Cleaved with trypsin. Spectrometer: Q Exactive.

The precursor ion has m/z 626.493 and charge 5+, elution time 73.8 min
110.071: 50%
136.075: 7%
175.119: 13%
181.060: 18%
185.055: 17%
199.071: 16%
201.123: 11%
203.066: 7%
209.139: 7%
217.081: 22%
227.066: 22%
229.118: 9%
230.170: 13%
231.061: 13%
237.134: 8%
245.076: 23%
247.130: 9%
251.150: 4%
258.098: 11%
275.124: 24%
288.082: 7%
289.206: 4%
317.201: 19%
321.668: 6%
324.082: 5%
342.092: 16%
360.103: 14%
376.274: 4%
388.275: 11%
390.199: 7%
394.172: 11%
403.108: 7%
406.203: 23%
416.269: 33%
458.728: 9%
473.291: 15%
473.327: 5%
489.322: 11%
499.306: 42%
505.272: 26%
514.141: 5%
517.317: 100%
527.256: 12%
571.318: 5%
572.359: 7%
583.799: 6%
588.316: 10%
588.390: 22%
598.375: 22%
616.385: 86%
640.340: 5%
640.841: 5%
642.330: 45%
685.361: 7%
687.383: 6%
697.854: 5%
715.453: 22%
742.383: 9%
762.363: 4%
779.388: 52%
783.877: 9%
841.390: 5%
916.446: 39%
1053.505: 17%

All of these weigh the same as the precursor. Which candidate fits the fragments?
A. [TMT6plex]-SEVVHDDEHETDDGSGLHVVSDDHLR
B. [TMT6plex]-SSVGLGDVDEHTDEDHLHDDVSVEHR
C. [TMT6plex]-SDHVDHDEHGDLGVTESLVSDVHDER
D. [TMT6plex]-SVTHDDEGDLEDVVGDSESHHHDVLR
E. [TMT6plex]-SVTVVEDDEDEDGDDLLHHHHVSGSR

[TMT6plex]-SVTVVEDDEDEDGDDLLHHHHVSGSR, choice E. b and y ions matched to peaks: 2 for A, 2 for B, 2 for C, 5 for D and 21 for E.

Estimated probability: 99%
Labelled peaks: 110.071 [imm(H)] | 175.119 [y1] | 201.123 [int. VT] | 203.066 [int. DD-CO] | 209.139 [int. HV-CO] | 217.081 [int. ED-CO] | 227.066 [int. ED-H2O] | 229.118 [int. VE] | 230.170 [whole tag] | 231.061 [int. DD] | 237.134 [int. HV] | 245.076 [int. ED] | 247.130 [int. HH-CO] | 251.150 [int. LH] | 275.124 [int. HH] | 288.082 [int. DGD] | 289.206 [a1] | 317.201 [b1] | 321.668 [y6++] | 342.092 [int. EDD-H2O] | 360.103 [int. EDD] | 388.275 [a2] | 390.199 [y7++] | 403.108 [int. DGDD] | 406.203 [y4] | 416.269 [b2] | 458.728 [y8++] | 489.322 [a3] | 499.306 [b3-H2O] | 505.272 [y5] | 517.317 [b3] | 527.256 [y9++] | 583.799 [y10++] | 588.390 [a4] | 598.375 [b4-H2O] | 616.385 [b4] | 640.340 [y11++] | 640.841 [y11++ isotope] | 642.330 [y6] | 697.854 [y12++] | 715.453 [b5] | 762.363 [y7-NH3] | 779.388 [y7] | 783.877 [y14++] | 841.390 [y15++] | 916.446 [y8] | 1053.505 [y9]